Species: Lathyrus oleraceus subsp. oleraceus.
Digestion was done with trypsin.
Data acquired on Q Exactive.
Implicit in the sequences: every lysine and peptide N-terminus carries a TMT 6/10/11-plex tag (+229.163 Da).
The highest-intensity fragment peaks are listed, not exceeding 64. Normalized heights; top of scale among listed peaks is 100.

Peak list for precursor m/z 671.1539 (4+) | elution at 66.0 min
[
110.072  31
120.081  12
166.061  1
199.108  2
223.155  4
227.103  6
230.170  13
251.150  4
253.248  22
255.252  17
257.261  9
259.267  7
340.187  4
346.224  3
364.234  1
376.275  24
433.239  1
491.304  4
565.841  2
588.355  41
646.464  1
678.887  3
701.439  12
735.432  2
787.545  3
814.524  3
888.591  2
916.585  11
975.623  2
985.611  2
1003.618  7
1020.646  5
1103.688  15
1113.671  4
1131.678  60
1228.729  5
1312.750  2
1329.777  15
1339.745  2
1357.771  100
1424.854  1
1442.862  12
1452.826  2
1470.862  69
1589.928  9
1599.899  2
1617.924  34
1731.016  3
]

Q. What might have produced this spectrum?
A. SKLESQPELFIHIIPDK - confident, 99%

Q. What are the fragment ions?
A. {"1357.771": "b8", "1470.862": "b9", "1131.678": "b6", "588.355": "y3", "1617.924": "b10", "110.072": "H immonium", "376.275": "y1", "1329.777": "a8", "1103.688": "a6", "230.170": "cleaved tag", "1442.862": "a9", "120.081": "F immonium", "701.439": "y4", "916.585": "b4", "1589.928": "a10", "1003.618": "b5", "227.103": "PE internal", "1228.729": "b7", "1113.671": "b6-H2O", "340.187": "PEL internal", "491.304": "y2", "223.155": "IH-CO internal", "251.150": "IH internal", "787.545": "b3", "1731.016": "b11", "814.524": "y5", "888.591": "a4", "975.623": "a5", "985.611": "b5-H2O", "199.108": "PE-CO internal", "364.234": "IHI internal", "646.464": "a2"}

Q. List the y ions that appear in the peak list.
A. y1, y2, y3, y4 and y5.

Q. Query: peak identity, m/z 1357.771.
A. m/z 1357.771 is b8: the first 8 residues (SKLESQPE), charge 1+.

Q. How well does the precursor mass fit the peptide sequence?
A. We calculate m/z 671.1516, so the error is +3.5 ppm.

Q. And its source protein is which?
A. Heat shock cognate protein 80 (KIW84_020137, A0A9D4Y8V2, Pisum sativum), residues 55 to 71.